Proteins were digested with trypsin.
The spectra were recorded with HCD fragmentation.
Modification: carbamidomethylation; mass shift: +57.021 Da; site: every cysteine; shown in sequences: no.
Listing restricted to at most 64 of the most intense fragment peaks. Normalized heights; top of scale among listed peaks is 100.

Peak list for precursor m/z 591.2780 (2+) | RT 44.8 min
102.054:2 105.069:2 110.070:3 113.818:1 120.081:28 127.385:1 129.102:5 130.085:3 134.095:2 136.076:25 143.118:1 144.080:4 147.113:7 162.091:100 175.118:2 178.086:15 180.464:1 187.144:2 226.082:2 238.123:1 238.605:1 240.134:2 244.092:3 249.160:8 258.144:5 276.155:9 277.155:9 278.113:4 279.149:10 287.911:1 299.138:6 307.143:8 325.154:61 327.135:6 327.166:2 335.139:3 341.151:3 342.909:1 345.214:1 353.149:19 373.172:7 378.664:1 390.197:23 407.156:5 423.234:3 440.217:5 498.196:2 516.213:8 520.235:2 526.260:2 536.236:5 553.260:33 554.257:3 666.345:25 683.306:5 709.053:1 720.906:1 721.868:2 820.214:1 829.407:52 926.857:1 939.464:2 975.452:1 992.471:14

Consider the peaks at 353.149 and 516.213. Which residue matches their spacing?
Taking the difference yields 163.064, in agreement with tyrosine (Y), residue mass 163.063.

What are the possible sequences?
  [Acetyl]-FYYIYNEK, 99%

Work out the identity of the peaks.
immonium E = 102.05; immonium F = 120.08; y1-H2O = 129.10; y1-NH3 = 130.09; immonium Y = 136.08; y1 = 147.11; a1 = 162.09; internal-NE-H2O = 226.08; internal-NE = 244.09; internal-YI-CO = 249.16; y2-H2O = 258.14; y2 = 276.16; internal-YI = 277.16; internal-YN = 278.11; internal-YY-CO = 299.14; a2 = 325.15; internal-YY = 327.14; b2-H2O = 335.14; b2 = 353.15; y3-NH3 = 373.17; y3 = 390.20; internal-YNE = 407.16; internal-YYI = 440.22; b3-H2O = 498.20; b3 = 516.21; internal-IYNE = 520.24; y4-NH3 = 536.24; y4 = 553.26; internal-YIYN = 554.26; y5 = 666.35; y6 = 829.41; y7-NH3 = 975.45; y7 = 992.47

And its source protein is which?
Complement C3 (C3, P01024), residues 242 to 249.